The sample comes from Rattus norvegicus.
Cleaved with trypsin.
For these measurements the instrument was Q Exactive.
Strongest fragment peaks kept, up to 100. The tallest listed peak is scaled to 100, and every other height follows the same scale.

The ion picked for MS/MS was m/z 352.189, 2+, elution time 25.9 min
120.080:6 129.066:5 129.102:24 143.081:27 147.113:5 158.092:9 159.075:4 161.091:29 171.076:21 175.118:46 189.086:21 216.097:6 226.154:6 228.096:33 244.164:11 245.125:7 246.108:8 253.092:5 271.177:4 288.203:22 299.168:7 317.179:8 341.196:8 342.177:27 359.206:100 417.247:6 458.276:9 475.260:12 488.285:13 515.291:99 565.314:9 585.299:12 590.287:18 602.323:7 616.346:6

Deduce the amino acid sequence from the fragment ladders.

The neutral mass of the precursor (m/z 352.189, 2+) is 702.363 Da.

y-ion ladder, read starting at the C-terminus, from H2O plus a proton (19.018):
y1 175.118: +156.100 = R
y3 359.206: +184.088 = a gap, perhaps P + S
y4 458.276: +99.070 = V
y5 515.291: +57.015 = G
y6 616.346: +101.055 = T
End of the y ladder to MH+: 87.02 = S

b ladder, read from the N-terminal end, beginning with a proton (1.007):
b2 189.086: +188.079 = a gap, perhaps G + M, or S + T
b3 246.108: +57.022 = G

The steps fix STGV(184.088 Da)R, where a mass stands for residues that they leave open.

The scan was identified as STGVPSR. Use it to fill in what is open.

184.088: PS, 184.085 by calculation
Calculated mass 702.366 Da; observed 702.363 Da.

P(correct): 0.99
Identified fragments: {"158.092": "y1-NH3", "159.075": "internal TG", "161.091": "a2", "171.076": "b2-H2O", "175.118": "y1", "189.086": "b2", "228.096": "b3-H2O", "245.125": "y2-NH3", "246.108": "b3", "341.196": "y3-H2O", "342.177": "y3-NH3", "359.206": "y3", "458.276": "y4", "515.291": "y5", "616.346": "y6"}